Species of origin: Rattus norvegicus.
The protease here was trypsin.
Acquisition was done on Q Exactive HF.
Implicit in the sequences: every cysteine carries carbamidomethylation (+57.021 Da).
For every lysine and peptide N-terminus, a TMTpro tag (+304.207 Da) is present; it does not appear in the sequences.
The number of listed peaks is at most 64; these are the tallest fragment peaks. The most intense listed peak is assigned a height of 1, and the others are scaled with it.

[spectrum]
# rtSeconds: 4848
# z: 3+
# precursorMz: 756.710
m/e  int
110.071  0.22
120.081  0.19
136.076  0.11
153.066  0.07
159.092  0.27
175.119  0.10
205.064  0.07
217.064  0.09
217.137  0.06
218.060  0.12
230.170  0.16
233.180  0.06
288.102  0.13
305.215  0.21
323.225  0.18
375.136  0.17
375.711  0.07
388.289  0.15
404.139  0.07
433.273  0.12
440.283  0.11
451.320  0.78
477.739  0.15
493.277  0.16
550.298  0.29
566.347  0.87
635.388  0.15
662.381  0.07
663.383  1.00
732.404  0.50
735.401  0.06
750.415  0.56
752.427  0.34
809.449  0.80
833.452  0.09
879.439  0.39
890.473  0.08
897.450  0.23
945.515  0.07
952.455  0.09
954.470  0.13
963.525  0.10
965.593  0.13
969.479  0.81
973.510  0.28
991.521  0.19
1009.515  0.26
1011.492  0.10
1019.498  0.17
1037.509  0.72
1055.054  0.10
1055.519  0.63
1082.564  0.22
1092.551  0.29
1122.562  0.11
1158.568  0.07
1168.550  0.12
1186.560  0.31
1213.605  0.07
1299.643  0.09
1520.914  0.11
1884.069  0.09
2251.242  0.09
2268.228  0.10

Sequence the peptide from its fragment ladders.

Neutral mass 2267.108 Da (precursor m/z 756.710, 3+).

y ions read from the C-terminal end; the starting point is water plus a proton (19.018):
y1 451.320: +432.302 = K(+304.21)
y2 566.347: +115.027 = D
y3 752.427: +186.080 = W
y4 809.449: +57.022 = G
y5 969.479: +160.030 = C(+57.02)
y6 1082.564: +113.085 = L/I
y7 1213.605: +131.041 = M
The whole peptide (MH+) lies 1054.51 above the last y ion, matching a gap, left open

Beginning at a proton (1.007), read the b ions from the N-terminus:
b2 493.277: +492.270 = a gap, perhaps G + M, or S + T, after taking off the terminal +304.21
b3 550.298: +57.021 = G
b4 663.383: +113.085 = L/I
b5 750.415: +87.032 = S
b6 897.450: +147.035 = M(+15.99)
b7 954.470: +57.020 = G
b8 1055.519: +101.049 = T
b9 1186.560: +131.041 = M
b10 1299.643: +113.083 = L/I

From these steps alone: <492.270>GLSM[+15.9949]GTMLCGWDK. Leu and Ile weigh the same, so both are written L.

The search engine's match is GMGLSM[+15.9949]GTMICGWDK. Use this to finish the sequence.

Gap 492.270 -> [+304.2071]-GM (492.269)
Total: 2267.107 Da calculated, 2267.108 Da from the precursor.

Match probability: 99%
Peak labels: 451.320 y(1) | 566.347 y(2) | 752.427 y(3) | 809.449 y(4) | 969.479 y(5) | 1082.564 y(6) | 1213.605 y(7) | 493.277 b(2) | 550.298 b(3) | 663.383 b(4) | 750.415 b(5) | 897.450 b(6) | 954.470 b(7) | 1055.519 b(8) | 1186.560 b(9) | 1299.643 b(10) | 735.401 y(3)-NH3 | 952.455 y(5)-NH3 | 732.404 b(5)-H2O | 833.452 b(6)-CH4SO | 879.439 b(6)-H2O | 890.473 b(7)-CH4SO | 991.521 b(8)-CH4SO | 1037.509 b(8)-H2O | 1122.562 b(9)-CH4SO | 1168.550 b(9)-H2O | 635.388 a(4) | 1158.568 a(9) | 205.064 internal-M[+15.9949]G | 218.060 internal-CG | 404.139 internal-CGW | 159.092 immonium W | 305.215 intact tag